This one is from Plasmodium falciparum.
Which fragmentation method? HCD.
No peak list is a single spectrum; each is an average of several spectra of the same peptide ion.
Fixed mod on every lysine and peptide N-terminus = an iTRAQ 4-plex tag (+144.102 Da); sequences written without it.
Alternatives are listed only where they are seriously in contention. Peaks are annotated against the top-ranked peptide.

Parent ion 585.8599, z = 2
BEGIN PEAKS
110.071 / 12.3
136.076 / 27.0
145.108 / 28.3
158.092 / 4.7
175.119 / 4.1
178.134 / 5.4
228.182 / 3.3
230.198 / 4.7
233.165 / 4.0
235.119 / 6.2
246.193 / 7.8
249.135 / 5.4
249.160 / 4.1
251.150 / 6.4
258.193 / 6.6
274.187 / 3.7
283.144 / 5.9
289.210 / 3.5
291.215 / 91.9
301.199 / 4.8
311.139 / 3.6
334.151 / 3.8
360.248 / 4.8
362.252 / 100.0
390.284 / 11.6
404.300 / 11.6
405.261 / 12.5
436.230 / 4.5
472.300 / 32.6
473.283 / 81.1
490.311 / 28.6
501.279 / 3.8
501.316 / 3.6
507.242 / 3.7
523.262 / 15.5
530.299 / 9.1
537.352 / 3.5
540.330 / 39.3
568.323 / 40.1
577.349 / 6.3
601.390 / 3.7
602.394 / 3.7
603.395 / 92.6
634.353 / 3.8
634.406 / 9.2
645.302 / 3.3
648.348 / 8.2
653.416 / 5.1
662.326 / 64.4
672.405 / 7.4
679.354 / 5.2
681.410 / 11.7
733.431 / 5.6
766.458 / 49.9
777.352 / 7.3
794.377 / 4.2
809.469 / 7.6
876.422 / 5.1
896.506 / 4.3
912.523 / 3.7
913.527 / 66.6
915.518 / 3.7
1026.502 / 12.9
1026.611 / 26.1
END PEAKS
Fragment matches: 291.22 [y1 +K], 362.25 [y2 +A], 490.31 [y3 +Q], 603.40 [y4 +L], 766.46 [y5 +Y], 913.53 [y6 +F], 258.19 [b1 +I], 405.26 [b2 +F], 568.32 [b3 +Y], 681.41 [b4 +L], 809.47 [b5 +Q], 274.19 [y1-NH3], 472.30 [y3-H2O], 473.28 [y3-NH3], 896.51 [y6-NH3], 230.20 [a1], 540.33 [a3], 653.42 [a4], 577.35 [parent-NH3 2+], 283.14 [int(FY-CO)], 311.14 [int(FY)], 136.08 [Y immonium], 145.11 [cleaved tag]
Candidate: IFYLQAK
Reliability: 99%
Monoisotopic mass: 1169.7052 Da; Intensity explained: 70%; Order not fixed by the main ion series: none